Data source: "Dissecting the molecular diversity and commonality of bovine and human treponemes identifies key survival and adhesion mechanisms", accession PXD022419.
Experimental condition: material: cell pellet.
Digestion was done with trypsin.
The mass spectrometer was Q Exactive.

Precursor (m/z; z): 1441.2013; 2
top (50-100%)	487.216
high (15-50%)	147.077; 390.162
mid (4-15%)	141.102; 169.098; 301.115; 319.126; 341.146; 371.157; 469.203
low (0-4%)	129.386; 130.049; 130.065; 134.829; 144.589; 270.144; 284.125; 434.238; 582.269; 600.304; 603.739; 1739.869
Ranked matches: {"ITPASDIEVIDREGNEPATWSIPADGQ": 0.60}
Observed mass: 2880.388 Da
Peak assignments: {"487.216": "y5", "147.077": "y1", "390.162": "y4", "319.126": "y3", "141.102": "int PA-CO", "341.146": "int NEP", "169.098": "int PA", "469.203": "y5-H2O", "371.157": "int PASD", "301.115": "y3-H2O", "284.125": "int PAD", "600.304": "y6", "130.049": "y1-NH3", "270.144": "int TPA"}